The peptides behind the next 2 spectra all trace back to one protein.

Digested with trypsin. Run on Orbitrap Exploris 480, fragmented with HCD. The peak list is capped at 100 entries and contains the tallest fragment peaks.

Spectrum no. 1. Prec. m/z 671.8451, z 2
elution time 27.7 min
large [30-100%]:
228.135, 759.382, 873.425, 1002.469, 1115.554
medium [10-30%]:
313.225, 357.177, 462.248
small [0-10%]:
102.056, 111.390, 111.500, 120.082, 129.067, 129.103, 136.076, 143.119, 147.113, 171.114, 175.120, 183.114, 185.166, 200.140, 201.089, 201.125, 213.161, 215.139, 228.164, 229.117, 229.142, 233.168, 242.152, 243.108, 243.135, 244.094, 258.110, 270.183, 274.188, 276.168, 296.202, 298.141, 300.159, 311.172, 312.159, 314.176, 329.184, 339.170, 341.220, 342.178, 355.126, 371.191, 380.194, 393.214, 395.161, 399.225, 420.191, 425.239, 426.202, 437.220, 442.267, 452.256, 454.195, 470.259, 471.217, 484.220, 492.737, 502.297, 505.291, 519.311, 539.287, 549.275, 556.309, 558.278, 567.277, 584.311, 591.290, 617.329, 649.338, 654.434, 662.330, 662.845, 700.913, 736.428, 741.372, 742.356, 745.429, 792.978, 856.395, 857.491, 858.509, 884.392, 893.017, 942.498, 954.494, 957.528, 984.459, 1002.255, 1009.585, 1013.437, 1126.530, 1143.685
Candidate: AGVIENPAEWTR (99%)
Peak labels:
m/z 759.382: y6
m/z 1002.469: y8
m/z 873.425: y7
m/z 228.135: b3
m/z 1115.554: y9
m/z 357.177: internal IEN
m/z 462.248: y3
m/z 313.225: a4
m/z 984.459: y8-H2O
m/z 243.135: internal IE
m/z 662.330: y5
m/z 341.220: b4
m/z 591.290: y4
m/z 175.120: y1
m/z 380.194: y6^2
m/z 215.139: internal IE-CO
m/z 185.166: internal VI-CO
m/z 276.168: y2
m/z 200.140: a3
m/z 567.277: b6-NH3
m/z 470.259: b5
m/z 856.395: y7-NH3
m/z 442.267: a5
m/z 437.220: y7^2
m/z 213.161: internal VI
m/z 270.183: internal GVI
m/z 742.356: y6-NH3
m/z 339.170: internal IEN-H2O
m/z 584.311: b6
m/z 558.278: y9^2
m/z 129.067: b2
m/z 244.094: internal EN
m/z 371.191: y6-H2O^2
m/z 102.056: E immonium
m/z 201.089: internal AE
m/z 399.225: internal GVIE
m/z 741.372: y6-H2O
m/z 662.845: precursor-H2O^2
m/z 556.309: a6
m/z 298.141: internal PAE
m/z 452.256: b5-H2O
m/z 484.220: internal PAEW
m/z 549.275: y9-H2O^2
m/z 492.737: y8-H2O^2
Looks chimeric with: VEAELAEKTAILKDVEVR, 3+, precursor 671.72. Ions: b2 229.117, y2 274.188, b3 300.159, y4 502.297, y5 617.329, y6 745.429, y7 858.509, y10 1143.685

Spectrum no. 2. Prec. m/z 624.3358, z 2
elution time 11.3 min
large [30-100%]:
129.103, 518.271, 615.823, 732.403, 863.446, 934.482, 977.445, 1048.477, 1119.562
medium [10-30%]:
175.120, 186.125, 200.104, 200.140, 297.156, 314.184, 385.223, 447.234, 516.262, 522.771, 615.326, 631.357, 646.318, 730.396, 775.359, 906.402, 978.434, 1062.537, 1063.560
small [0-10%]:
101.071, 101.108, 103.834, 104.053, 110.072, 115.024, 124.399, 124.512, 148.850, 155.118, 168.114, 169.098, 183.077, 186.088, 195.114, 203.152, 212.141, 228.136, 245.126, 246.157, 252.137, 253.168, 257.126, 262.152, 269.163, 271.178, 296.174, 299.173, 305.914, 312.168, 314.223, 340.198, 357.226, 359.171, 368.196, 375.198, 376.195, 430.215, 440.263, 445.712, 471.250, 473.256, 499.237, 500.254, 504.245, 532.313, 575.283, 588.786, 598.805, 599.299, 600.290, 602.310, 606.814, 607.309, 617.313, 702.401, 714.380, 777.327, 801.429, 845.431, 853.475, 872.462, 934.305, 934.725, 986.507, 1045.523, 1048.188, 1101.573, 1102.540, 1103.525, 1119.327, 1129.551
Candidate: KGQAMTIAANSR (99%)
Peak labels:
m/z 1119.562: y11
m/z 732.403: y7
m/z 934.482: y9
m/z 863.446: y8
m/z 615.823: precursor-NH3^2
m/z 518.271: y5
m/z 631.357: y6
m/z 615.326: precursor-H2O^2
m/z 1062.537: y10
m/z 516.262: b5
m/z 314.184: b3
m/z 522.771: y10-H2O^2
m/z 447.234: y4
m/z 175.120: y1
m/z 186.125: b2
m/z 385.223: b4
m/z 200.104: internal QA
m/z 730.396: b7
m/z 297.156: b3-NH3
m/z 101.108: a1
m/z 357.226: a4
m/z 368.196: b4-NH3
m/z 1102.540: y11-NH3
m/z 296.174: b3-H2O
m/z 186.088: internal GQ
m/z 257.126: internal GQA
m/z 1045.523: y10-NH3
m/z 617.313: b6
m/z 376.195: y3
m/z 262.152: y2
m/z 801.429: b8
m/z 599.299: b6-H2O
m/z 499.237: b5-NH3
m/z 359.171: y3-NH3
m/z 872.462: b9
m/z 986.507: b10
m/z 845.431: y8-H2O
m/z 169.098: b2-NH3
m/z 168.114: b2-H2O
m/z 702.401: a7
m/z 104.053: M immonium
m/z 101.071: Q immonium
m/z 245.126: y2-NH3
m/z 600.290: b6-NH3
Looks chimeric with: AKAAMEAAEEAR, 2+, precursor 624.31. Ions: b2 200.140, y2 246.157, b3 271.178, y3 375.198, b5 473.256, y4 504.245, y5 575.283, y6 646.318, y7 775.359, y8 906.402, y9 977.445, y10 1048.477

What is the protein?
Ketose-bisphosphate aldolase (C3Y92_19605, A0A4P6HPT9, Solidesulfovibrio carbinolicus).

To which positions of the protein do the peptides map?
KGQAMTIAANSR (45-56), AGVIENPAEWTR (392-403).

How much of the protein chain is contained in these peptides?
24/425 residues (6%).